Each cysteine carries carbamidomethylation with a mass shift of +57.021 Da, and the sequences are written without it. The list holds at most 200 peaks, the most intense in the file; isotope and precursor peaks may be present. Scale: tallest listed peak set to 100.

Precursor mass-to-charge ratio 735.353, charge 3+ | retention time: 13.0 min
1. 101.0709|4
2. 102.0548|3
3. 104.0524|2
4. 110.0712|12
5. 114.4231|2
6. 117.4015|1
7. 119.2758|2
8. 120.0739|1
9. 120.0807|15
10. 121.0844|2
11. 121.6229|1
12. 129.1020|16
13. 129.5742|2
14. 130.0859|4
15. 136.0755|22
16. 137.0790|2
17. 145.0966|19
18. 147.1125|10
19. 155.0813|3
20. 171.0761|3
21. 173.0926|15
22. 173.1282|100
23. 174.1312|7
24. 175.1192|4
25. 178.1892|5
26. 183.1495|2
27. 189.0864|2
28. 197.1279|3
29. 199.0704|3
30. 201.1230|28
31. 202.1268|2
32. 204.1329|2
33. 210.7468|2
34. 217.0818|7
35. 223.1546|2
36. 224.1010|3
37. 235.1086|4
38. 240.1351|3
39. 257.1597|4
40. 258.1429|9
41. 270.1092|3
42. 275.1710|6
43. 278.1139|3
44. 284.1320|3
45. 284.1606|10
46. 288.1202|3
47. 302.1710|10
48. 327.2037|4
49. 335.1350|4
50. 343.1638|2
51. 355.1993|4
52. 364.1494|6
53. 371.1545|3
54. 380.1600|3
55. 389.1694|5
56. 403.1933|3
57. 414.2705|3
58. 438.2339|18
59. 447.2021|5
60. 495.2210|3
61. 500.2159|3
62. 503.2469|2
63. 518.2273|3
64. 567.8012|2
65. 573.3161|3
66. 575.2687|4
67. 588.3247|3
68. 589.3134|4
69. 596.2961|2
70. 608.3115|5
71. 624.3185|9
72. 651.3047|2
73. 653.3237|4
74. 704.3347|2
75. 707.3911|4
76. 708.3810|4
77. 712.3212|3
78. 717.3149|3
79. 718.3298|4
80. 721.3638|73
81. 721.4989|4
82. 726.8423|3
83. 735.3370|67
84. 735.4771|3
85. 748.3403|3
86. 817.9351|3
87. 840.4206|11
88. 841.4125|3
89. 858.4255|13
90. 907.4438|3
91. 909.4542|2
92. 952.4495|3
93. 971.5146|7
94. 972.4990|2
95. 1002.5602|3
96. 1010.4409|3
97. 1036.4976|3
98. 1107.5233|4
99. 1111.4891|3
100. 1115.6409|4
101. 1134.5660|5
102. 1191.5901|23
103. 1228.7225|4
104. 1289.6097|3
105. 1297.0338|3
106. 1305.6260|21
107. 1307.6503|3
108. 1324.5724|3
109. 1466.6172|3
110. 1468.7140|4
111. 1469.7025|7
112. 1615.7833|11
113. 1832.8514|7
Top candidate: SLTATDFYNGYLHPWYQK
Conf.: 0.99
Alternative assignments: none
PTMs: none | Chemical formula: C105H142N24O29 | Bonds covered: 14 of 17 | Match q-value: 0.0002 | Neutral mass: 2203.037 Da
Explained peaks:
- 147.1125: y1
- 275.1710: y2
- 438.2339: y3
- 624.3185: y4
- 721.3638: y5
- 858.4255: y6
- 971.5146: y7
- 1134.5660: y8
- 567.8012: y8²⁺
- 1191.5901: y9
- 596.2961: y9²⁺
- 1305.6260: y10
- 653.3237: y10²⁺
- 1468.7140: y11
- 1615.7833: y12
- 201.1230: b2
- 302.1710: b3
- 129.1020: y1-H2O
- 130.0859: y1-NH3
- 257.1597: y2-H2O
- 258.1429: y2-NH3
- 129.5742: y2-NH3²⁺
- 704.3347: y5-NH3
- 841.4125: y6-NH3
- 284.1606: b3-H2O
- 355.1993: b4-H2O
- 718.3298: b7-H2O
- 173.1282: a2
- 145.0966: internal TA-CO
- 155.0813: internal TA-H2O
- 173.0926: internal TA
- 189.0864: internal TD-CO
- 199.0704: internal TD-H2O
- 217.0818: internal TD
- 270.1092: internal ATD-H2O
- 278.1139: internal YN
- 288.1202: internal ATD
- 335.1350: internal YNG
- 364.1494: internal TDF
- 389.1694: internal TATD
- 447.2021: internal PWY
- 101.0709: immonium Q
- 110.0712: immonium H
- 120.0807: immonium F
- 136.0755: immonium Y
- 121.0844: immonium F+i
- 137.0790: immonium Y+i
- 174.1312: a2+i
- 202.1268: b2+i

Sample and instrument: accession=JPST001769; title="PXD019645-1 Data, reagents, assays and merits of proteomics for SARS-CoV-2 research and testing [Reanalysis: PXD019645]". Proteolytic enzyme: trypsin. The experiment used Orbitrap Fusion Lumos as its mass spectrometer.